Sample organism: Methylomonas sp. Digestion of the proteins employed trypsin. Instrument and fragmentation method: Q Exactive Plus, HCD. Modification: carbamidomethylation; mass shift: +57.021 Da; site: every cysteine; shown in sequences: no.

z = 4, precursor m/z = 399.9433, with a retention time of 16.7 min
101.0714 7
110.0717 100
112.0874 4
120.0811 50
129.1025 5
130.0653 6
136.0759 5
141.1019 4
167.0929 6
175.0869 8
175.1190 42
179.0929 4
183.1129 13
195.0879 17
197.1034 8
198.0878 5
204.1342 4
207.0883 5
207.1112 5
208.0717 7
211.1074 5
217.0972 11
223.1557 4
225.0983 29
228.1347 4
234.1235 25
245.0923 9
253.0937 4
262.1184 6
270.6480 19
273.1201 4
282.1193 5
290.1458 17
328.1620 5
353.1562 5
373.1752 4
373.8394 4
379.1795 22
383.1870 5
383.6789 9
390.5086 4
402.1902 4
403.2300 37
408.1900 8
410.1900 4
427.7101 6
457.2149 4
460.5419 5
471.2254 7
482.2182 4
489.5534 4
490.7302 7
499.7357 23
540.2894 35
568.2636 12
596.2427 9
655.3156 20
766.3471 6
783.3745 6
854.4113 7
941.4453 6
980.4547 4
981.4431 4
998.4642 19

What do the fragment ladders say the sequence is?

Converting the precursor at m/z 399.9433 (4+) to neutral mass gives 1595.744 Da.

y series, C-terminal end first, starting from the mass of water plus a proton (19.018):
y1 175.1190: +156.1012 = R
y2 290.1458: +115.0268 = D
y3 403.2300: +113.0842 = L/I
y4 540.2894: +137.0594 = H
y5 655.3156: +115.0262 = D
y6 783.3745: +128.0589 = Q
y7 854.4113: +71.0368 = A
y8 941.4453: +87.0340 = S
y9 998.4642: +57.0189 = G
Spacing between the final y ion and MH+: 598.29 = a gap, not read here

The steps fix [gap 598.29]GSAQDHLDR, where a mass stands for residues that they leave open. L stands for leucine or isoleucine, which have the same mass.

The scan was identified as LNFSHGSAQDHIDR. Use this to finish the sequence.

The gap of 598.29 is LNFSH, calculated 598.286.
The whole peptide comes to 1595.744 Da, against 1595.744 measured.

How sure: very high, 99%
Ions assigned:
175.1190 y1
290.1458 y2
403.2300 y3
540.2894 y4
270.6480 y4^2+
655.3156 y5
328.1620 y5^2+
783.3745 y6
854.4113 y7
427.7101 y7^2+
941.4453 y8
471.2254 y8^2+
998.4642 y9
499.7357 y9^2+
568.2636 y10^2+
379.1795 y10^3+
408.1900 y11^3+
457.2149 y12^3+
228.1347 b2
273.1201 y2-NH3
766.3471 y6-NH3
383.1870 y6-H2O^2+
383.6789 y6-NH3^2+
980.4547 y9-H2O
981.4431 y9-NH3
490.7302 y9-H2O^2+
211.1074 b2-NH3
167.0929 HG-CO internal
195.0879 HG internal
197.1034 SH-CO internal
207.0883 SH-H2O internal
225.0983 SH internal
234.1235 NF-CO internal
253.0937 DH internal
262.1184 NF internal
282.1193 SHG internal
353.1562 HGSA internal
101.0714 imm Q
110.0717 imm H
112.0874 imm R-NH3
120.0811 imm F